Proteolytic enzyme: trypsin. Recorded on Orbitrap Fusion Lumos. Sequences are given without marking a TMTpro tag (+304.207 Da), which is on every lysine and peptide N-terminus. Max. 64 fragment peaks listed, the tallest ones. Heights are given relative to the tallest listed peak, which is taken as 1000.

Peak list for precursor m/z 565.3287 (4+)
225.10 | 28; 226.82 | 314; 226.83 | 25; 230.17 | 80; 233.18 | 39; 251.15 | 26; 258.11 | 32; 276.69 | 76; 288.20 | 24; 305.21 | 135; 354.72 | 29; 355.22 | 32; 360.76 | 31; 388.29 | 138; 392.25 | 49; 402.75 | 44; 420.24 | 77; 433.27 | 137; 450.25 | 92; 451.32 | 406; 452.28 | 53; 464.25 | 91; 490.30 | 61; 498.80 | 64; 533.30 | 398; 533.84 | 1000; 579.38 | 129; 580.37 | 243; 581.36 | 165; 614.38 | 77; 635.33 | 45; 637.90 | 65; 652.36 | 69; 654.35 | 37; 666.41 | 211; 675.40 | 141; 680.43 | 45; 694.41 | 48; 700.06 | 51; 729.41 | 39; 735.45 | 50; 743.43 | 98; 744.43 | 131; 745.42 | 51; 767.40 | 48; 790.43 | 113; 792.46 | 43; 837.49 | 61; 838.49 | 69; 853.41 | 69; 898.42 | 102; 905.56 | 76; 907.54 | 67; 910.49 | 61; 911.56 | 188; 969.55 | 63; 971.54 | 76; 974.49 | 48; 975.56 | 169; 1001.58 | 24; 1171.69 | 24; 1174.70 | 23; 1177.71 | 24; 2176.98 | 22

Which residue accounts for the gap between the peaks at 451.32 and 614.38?
A difference of 163.06 is observed; it matches tyrosine (Y), residue mass 163.06.

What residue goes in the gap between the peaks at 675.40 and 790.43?
Delta = 115.03; match: asparagine (N) with deamidation (residue mass 115.03).

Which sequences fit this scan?
1. QLEN(deam)HGLKDYK (very strong)

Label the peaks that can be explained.
451.32 y1, 614.38 y2, 729.41 y3, 581.36 y4^2+, 637.90 y5^2+, 666.41 y6^2+, 490.30 y7^3+, 792.46 y8^2+, 433.27 b1, 675.40 b3, 790.43 b4, 464.25 b5^2+, 305.21 whole tag

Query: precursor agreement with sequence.
Calculated m/z: 565.3295; error: -1.4 ppm.

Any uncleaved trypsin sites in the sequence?
Yes, 1; the enzyme did not cut after K8.

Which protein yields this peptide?
Lon protease (lon, Q6MH16), residues 509 to 519.